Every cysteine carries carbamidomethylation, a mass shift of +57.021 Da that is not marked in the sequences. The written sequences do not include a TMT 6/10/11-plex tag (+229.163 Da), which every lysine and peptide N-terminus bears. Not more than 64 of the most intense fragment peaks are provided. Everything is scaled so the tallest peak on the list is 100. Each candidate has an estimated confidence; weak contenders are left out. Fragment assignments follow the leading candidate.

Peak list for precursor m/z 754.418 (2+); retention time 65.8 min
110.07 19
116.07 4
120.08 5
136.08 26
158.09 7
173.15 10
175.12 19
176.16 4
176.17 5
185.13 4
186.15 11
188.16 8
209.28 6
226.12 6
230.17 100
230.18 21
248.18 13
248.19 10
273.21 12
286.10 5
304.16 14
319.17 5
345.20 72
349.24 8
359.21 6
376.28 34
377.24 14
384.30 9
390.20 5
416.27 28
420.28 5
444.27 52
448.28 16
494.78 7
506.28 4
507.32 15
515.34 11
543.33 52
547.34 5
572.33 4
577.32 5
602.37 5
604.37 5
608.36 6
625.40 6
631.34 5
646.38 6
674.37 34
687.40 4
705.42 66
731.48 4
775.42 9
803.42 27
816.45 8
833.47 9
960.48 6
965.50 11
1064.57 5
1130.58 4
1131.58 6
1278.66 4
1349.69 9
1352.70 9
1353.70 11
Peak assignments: 376.28 [y1 +K], 507.32 [y2 +M], 608.36 [y3 +T], 705.42 [y4 +P], 965.50 [y6 +ME], 1064.57 [y7 +V], 345.20 [b1 +D], 444.27 [b2 +V], 543.33 [b3 +V], 674.37 [b4 +M], 803.42 [b5 +E], 687.40 [y4-H2O], 816.45 [y5-H2O], 416.27 [a2], 515.34 [a3], 646.38 [a4], 775.42 [a5], 230.17 [intact tag]
Ranking:
* DVVMEPTMK - 99%
Theoretical neutral mass: 1506.8192 Da; Intensity explained: 58%; Bond coverage: 8 of 8; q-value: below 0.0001; Order not fixed by the main ion series: none

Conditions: This sample is of Homo sapiens origin. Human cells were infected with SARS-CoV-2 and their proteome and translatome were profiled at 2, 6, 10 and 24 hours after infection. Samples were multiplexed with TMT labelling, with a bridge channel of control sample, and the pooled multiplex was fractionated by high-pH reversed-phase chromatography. Sample conditions: run type: fraction series; material: cells; fraction: 4. For digestion, trypsin was used. For these measurements the instrument was Q Exactive HF and fragmentation was done by HCD.